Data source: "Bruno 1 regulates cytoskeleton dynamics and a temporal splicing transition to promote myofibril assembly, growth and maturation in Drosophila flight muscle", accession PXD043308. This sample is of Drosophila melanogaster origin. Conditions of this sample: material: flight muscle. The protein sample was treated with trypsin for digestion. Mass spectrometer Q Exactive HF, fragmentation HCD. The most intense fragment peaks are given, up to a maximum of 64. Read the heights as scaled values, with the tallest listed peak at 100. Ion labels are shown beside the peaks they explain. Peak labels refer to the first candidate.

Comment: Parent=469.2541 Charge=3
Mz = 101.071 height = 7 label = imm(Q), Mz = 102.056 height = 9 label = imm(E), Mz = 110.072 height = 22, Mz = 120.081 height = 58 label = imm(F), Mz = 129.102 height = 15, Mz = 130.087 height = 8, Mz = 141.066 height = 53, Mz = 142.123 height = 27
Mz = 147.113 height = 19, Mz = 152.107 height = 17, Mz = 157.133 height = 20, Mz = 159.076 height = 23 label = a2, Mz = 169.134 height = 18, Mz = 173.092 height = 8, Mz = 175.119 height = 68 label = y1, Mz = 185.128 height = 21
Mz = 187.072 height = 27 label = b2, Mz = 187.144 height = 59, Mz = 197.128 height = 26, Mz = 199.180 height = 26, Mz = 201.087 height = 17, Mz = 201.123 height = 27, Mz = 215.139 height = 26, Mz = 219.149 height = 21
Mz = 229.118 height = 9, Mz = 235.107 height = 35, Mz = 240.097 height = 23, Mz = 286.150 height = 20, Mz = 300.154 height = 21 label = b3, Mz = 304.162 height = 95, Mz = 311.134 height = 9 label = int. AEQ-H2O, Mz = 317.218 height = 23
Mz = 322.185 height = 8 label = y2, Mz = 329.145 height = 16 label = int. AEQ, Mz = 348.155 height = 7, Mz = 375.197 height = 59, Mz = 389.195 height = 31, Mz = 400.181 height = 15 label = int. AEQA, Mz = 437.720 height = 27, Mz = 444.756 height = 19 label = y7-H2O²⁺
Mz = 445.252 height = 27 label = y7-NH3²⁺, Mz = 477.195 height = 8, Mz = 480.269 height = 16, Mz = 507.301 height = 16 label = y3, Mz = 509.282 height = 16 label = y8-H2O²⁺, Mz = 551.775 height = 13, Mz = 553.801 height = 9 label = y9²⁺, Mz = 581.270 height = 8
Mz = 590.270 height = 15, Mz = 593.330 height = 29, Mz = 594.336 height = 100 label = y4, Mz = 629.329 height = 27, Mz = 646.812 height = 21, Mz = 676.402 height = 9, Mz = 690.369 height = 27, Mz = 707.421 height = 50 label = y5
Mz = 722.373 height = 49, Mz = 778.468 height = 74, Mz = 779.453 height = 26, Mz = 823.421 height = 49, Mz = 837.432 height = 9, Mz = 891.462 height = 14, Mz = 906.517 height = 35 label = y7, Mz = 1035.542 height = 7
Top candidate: ADLAEQAISK(+57.02)FR
Reliability: 90%
Modified residues: carbamidomethylation on K10
Molecular formula: C61H100N18O20
Error: +3.1 ppm
Matched intensity: 31%
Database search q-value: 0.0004
Measured neutral mass: 1404.740 Da